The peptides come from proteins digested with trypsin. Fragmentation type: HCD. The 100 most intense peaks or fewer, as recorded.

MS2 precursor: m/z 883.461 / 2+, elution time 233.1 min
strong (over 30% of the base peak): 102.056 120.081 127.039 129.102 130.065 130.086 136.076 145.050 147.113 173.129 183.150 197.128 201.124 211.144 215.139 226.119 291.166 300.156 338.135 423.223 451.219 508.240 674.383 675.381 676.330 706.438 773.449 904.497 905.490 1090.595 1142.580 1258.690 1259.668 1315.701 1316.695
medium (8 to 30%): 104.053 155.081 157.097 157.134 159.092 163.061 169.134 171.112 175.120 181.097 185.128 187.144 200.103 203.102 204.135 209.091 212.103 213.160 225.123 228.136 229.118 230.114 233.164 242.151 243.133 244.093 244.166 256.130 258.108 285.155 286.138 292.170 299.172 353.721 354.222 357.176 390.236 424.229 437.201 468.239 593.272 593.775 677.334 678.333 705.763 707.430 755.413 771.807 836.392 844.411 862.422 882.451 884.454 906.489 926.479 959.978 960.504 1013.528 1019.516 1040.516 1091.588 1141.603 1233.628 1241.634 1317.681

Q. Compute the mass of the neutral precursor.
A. Result 1764.907 Da; calc: (m/z − 1.00728) × 2.

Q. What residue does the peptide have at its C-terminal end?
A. That is lysine (K).

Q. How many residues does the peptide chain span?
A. 18 residues.

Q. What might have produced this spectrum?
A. (-17.03)-QPEIGPASVMVGNLVSGK
How sure: confident

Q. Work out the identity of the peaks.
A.
| m/z | ion |
|---|---|
| 102.056 | imm(E) |
| 104.053 | imm(M) |
| 129.102 | y1-H2O |
| 130.086 | y1-NH3 |
| 147.113 | y1 |
| 181.097 | a2 |
| 204.135 | y2 |
| 209.091 | b2 |
| 226.119 | GPA internal |
| 256.130 | PAS internal |
| 285.155 | GNL internal |
| 291.166 | y3 |
| 292.170 | y3 isotope |
| 300.156 | EIG internal |
| 338.135 | b3 |
| 390.236 | y4 |
| 423.223 | a4 |
| 424.229 | a4 isotope |
| 451.219 | b4 |
| 508.240 | b5 |
| 674.383 | y7 |
| 675.381 | y7 isotope |
| 676.330 | b7 |
| 677.334 | b7 isotope |
| 678.333 | b7 2nd isotope |
| 773.449 | y8 |
| 844.411 | b9-H2O |
| 862.422 | b9 |
| 904.497 | y9 |
| 1090.595 | y11 |
| 1258.690 | y13 |
| 1315.701 | y14 |
| 1316.695 | y14 isotope |

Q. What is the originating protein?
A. Disco-interacting protein 2 homolog C (DIP2C, Q9Y2E4), residues 930 to 947.

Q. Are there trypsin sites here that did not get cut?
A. None were missed.

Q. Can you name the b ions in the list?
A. b2, b3, b4, b5, b7 and b9.

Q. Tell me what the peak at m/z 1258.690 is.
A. m/z 1258.690: y13, the last 13 residues (PASVMVGNLVSGK), charge 1+.